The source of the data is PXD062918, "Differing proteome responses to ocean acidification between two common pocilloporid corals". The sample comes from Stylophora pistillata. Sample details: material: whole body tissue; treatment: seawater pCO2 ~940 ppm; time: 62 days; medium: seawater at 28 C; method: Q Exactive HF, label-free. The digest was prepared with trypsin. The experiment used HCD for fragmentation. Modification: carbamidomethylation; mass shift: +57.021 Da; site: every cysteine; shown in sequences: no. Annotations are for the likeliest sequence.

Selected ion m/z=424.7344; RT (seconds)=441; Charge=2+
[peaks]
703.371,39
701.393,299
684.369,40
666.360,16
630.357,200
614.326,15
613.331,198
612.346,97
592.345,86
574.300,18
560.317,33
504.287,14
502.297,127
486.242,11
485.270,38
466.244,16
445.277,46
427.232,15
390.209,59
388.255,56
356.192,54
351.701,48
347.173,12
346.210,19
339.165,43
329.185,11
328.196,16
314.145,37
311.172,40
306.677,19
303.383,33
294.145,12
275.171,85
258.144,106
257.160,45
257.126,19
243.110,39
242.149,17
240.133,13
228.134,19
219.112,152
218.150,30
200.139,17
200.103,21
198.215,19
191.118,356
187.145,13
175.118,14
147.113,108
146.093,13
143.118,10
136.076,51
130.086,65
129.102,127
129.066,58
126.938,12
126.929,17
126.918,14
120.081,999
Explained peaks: imm F (120.081) | y1-H2O (129.102) | y1-NH3 (130.086) | y1 (147.113) | a2 (191.118) | internal-AQ (200.103) | internal-NI-CO (200.139) | b2 (219.112) | internal-NI (228.134) | internal-IQ (242.149) | internal-QN (243.110) | y2-H2O (257.160) | y2-NH3 (258.144) | y2 (275.171) | internal-AQN (314.145) | b3 (347.173) | internal-QNI (356.192) | y3 (388.255) | internal-AQNI (427.232) | y4-NH3 (485.270) | y4 (502.297) | b5 (574.300) | y5-NH3 (613.331) | y5 (630.357) | y6-NH3 (684.369) | y6 (701.393)
Peptide call: FAQNIQK (almost certain)
Elemental formula: C38H61N11O11
Matched intensity: 77%
Backbone bonds with an ion: 6 of 6
Protein match: Putative aminopeptidase W07G4.4 (lap-2, A0A2B4RFL7)
Observed mass: 847.454 Da
Stretches of unproven order: none